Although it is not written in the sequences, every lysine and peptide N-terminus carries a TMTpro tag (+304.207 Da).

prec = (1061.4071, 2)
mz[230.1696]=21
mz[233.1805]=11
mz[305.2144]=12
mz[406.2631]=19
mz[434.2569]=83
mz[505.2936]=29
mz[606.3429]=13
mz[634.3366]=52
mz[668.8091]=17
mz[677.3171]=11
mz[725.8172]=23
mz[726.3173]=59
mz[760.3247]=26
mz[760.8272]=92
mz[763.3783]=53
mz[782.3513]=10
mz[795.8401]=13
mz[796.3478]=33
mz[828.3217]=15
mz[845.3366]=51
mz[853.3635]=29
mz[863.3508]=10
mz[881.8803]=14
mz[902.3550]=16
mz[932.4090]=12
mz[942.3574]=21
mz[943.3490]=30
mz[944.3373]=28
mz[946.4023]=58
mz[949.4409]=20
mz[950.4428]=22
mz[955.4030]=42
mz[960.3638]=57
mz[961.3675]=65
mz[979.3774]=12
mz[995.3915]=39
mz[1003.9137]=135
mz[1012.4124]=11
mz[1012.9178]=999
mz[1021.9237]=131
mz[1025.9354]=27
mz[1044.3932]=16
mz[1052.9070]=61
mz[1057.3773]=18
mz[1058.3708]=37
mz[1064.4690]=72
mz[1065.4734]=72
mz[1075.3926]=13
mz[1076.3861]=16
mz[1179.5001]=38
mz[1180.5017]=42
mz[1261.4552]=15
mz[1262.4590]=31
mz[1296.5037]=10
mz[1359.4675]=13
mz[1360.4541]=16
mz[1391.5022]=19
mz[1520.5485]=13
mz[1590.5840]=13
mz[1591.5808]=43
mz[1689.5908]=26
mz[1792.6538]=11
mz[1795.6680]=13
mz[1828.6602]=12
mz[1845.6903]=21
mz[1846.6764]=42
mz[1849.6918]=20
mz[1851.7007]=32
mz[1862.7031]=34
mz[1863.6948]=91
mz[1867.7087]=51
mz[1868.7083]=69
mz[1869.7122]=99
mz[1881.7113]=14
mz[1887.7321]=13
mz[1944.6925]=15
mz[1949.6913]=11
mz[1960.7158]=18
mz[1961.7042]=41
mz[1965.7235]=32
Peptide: EAEEGEDDRDS(ph)ANGED
Assignment confidence: 99%
Next best: none in contention
Modified residues: phosphorylation on S11; Calculated mass: 2120.7980 Da; Intensity explained: 22%; Order not fixed by the main ion series: G5-E6, R9-D10, S11-D16
Annotation: whole tag (305.2144), a1 (406.2631), b1 (434.2569), b2 (505.2936), a3 (606.3429), b3 (634.3366), b10^2 (725.8172), b11-98^2 (760.3247), b4 (763.3783), b12-98^2 (795.8401), y8-98 (845.3366), b6 (949.4409), b6 13C (950.4428), y9-98 (960.3638), y9-98 13C (961.3675), precursor-98^2 (1012.4124), b7 (1064.4690), b7 13C (1065.4734), y10-98 (1075.3926), b8 (1179.5001), b8 13C (1180.5017), y12-98 (1261.4552), y15-98 (1590.5840)

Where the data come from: The sample was obtained from Homo sapiens. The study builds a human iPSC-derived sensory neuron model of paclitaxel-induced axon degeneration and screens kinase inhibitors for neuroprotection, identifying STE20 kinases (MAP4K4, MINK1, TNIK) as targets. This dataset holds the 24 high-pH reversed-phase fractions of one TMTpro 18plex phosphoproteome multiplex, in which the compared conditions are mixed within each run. The sample: run type: fraction series; extract: Fe-NTA phosphopeptide enrichment; fraction: 1. Enzyme used for proteolysis: trypsin. The spectra come from Orbitrap Ascend, and fragmentation was by HCD.